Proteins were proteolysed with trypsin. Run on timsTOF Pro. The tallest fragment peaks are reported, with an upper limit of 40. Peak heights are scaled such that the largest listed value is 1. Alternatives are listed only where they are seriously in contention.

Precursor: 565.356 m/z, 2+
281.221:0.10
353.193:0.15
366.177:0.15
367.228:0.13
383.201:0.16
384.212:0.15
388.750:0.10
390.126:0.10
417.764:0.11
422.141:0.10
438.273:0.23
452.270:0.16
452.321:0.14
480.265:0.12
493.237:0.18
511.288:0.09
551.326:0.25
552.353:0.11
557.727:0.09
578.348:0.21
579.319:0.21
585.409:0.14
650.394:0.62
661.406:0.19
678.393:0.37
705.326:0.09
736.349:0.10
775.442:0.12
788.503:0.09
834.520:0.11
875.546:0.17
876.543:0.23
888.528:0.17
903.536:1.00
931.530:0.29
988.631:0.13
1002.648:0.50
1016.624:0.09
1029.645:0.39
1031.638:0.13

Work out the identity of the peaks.
y4 (579.319); y5 (678.393); y6 (775.442); y7 (903.536); y7++ (452.270); y8 (1016.624); b4 (452.321)

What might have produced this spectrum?
IIKPVQLYR - 99%

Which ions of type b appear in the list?
b4.

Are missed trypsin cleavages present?
Zero missed sites.

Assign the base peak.
The ion y7 gives the peak at m/z 903.536; it corresponds to the last 7 residues (KPVQLYR), charge 1+.